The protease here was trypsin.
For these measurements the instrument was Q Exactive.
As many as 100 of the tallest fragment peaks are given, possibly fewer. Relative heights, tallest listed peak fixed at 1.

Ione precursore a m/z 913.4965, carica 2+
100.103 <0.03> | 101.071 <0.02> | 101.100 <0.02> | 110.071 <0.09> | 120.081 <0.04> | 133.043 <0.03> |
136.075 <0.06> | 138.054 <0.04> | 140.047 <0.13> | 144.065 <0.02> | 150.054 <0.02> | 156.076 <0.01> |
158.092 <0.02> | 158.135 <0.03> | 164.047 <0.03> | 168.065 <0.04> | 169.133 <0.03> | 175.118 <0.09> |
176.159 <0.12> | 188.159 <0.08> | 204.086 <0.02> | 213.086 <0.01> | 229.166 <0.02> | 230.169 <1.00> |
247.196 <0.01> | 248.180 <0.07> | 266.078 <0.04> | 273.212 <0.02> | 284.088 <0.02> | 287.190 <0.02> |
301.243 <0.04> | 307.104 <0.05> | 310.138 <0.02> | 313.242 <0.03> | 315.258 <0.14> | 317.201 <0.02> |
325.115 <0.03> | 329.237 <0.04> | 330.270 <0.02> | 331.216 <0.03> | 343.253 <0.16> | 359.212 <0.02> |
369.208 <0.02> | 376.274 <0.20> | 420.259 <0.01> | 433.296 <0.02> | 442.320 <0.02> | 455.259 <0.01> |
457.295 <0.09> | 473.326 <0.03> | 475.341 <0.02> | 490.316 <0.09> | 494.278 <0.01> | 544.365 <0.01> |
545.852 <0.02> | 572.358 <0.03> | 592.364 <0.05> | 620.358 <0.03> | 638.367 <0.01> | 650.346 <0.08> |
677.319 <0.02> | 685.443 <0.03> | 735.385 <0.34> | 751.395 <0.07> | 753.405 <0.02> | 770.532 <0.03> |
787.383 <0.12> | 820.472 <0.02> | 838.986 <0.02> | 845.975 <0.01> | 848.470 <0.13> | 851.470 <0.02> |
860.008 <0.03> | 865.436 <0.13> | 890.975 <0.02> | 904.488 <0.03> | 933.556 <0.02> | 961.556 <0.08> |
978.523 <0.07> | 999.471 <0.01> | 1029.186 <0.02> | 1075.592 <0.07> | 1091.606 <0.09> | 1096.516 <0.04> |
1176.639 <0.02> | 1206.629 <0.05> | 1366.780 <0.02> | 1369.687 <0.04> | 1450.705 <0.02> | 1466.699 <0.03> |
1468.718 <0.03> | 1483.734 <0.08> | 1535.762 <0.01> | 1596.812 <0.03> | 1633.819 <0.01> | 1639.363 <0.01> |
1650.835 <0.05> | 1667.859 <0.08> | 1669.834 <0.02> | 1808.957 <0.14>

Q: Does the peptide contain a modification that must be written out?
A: Yes. On the peptide: a TMT 6/10/11-plex tag on the N-terminus, carbamidomethylation on C9 and a TMT 6/10/11-plex tag on K11.

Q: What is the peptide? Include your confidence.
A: (+229.16)-INYDLLNTC(+57.02)NK(+229.16) [high]

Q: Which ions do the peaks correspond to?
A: {"immonium C(cam)": 133.04, "immonium Y": 136.08, "whole tag": 230.17, "a1": 315.26, "b1": 343.25, "y1": 376.27, "b2": 457.30, "y2": 490.32, "a3": 592.36, "b3": 620.36, "y3": 650.35, "b4": 735.39, "y4": 751.40, "a5": 820.47, "b5": 848.47, "y5": 865.44, "precursor-H2O++": 904.49, "a6": 933.56, "b6": 961.56, "y6": 978.52, "b7": 1075.59, "y7": 1091.61, "b8": 1176.64, "y8": 1206.63, "y9": 1369.69, "b10": 1450.71, "y10-NH3": 1466.70, "y10": 1483.73}

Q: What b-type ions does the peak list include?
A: b1, b2, b3, b4, b5, b6, b7, b8 and b10.

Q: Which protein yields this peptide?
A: Glutamate--cysteine ligase (NEMVEDRAFT_v1g180776, A7RQE0), residues 604 to 614.